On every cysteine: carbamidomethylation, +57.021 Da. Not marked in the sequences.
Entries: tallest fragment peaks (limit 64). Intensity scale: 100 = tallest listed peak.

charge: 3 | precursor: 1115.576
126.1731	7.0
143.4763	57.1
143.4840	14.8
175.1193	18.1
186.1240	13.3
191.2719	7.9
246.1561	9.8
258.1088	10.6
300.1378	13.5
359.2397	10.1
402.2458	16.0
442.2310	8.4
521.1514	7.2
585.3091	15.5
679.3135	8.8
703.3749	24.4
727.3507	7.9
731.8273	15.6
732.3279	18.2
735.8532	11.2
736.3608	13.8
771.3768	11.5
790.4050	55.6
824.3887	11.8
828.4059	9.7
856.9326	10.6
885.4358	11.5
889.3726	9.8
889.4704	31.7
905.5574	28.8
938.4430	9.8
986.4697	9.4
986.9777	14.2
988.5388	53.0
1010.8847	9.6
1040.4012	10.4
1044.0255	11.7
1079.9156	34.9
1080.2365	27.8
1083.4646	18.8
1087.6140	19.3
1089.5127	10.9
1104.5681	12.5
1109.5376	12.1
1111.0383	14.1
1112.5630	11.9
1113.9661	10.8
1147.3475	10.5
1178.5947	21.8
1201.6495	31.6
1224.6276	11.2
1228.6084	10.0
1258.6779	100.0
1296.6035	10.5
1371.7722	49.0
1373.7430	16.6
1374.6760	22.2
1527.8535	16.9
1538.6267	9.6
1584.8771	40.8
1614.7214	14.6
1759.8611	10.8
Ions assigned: y(1) +R 175.1193, y(2) +A 246.1561, y(3) +I 359.2397, y(6) +TQD 703.3749, y(7) +S 790.4050, y(8) +V 889.4704, y(9) +V 988.5388, y(10) +V 1087.6140, y(11) +N 1201.6495, y(12) +G 1258.6779, y(13) +L 1371.7722, y(15) +GV 1527.8535, y(16) +G 1584.8771, b(13)^2+ 732.3279, b(15)^2+ +IA 824.3887, b(20)^2+ 1044.0255, b(24)^2+ 1228.6084, y(5)-17 585.3091, b(2)-18 300.1378, EQ internal 258.1088
Likeliest peptide: [+42.0106]-M[+15.9949]KPGCEQFAVAADIALGGVLGNVVVSTQDIAR - 20%; else M[+15.9949]K[+42.0106]PGCEQFAVAADIALGGVLGNVVVSTQDIAR - 15%; else other - 65%
Observed mass: 3343.706 Da

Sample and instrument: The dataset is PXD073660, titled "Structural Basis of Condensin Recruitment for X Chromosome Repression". This sample is of Caenorhabditis elegans origin. The sample: treatment: BS3 cross-linking; dose: 0.5 mM BS3; extract: in-gel trypsin digest of cross-linked bands. For digestion, trypsin was used. Note that the instrument was Orbitrap Ascend.